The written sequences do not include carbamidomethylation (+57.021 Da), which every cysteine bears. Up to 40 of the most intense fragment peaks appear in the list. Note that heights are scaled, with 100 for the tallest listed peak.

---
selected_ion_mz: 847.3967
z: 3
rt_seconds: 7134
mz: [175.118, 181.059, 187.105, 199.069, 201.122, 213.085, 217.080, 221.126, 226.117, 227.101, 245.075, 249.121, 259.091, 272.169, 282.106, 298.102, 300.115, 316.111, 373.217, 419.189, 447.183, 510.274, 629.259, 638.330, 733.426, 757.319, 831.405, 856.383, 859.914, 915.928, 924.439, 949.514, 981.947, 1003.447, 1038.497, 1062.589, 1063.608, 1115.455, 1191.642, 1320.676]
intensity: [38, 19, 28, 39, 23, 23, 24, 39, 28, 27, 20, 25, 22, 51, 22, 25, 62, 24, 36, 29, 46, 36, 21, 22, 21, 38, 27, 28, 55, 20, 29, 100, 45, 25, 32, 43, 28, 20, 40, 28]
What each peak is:
175.118,y1+
272.169,y2+
373.217,y3+
510.274,y4+
638.330,y5+
949.514,y8+
1062.589,y9+
1191.642,y10+
1320.676,y11+
831.405,y14++
859.914,y15++
924.439,y16++
981.947,y17++
1038.497,y18++
217.080,b2+
915.928,y16-NH3++
199.069,b2-H2O+
300.115,b3-H2O+
447.183,b4-H2O+
213.085,int. PD
221.126,int. TF-CO
245.075,int. DE
249.121,int. TF
259.091,int. EQ[Deamidated]
Ranking:
1. ESTFLDEGPDEQ[Deamidated]EITPLQHTPR (confidence 0.98)
PTMs: deamidation on Q12; Molecular formula: C109H166N28O42; Precursor mass error: -1.2 ppm; Matched intensity: 69%; Backbone bonds with an ion: 15 of 21; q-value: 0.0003; Neutral mass: 2539.168 Da; Order not fixed by the main ion series: E1-S2, T3-F4, P9-E11, T15-L17

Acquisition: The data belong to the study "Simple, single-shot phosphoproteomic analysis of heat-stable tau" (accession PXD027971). Organisms in this study: Macaca mulatta and Rattus norvegicus. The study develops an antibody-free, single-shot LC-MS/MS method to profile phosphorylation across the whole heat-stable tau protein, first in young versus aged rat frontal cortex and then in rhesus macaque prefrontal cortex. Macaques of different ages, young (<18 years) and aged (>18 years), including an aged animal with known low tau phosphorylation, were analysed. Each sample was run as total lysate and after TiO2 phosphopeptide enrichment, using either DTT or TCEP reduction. Proteins were proteolysed with trypsin. Source instrument: Q Exactive.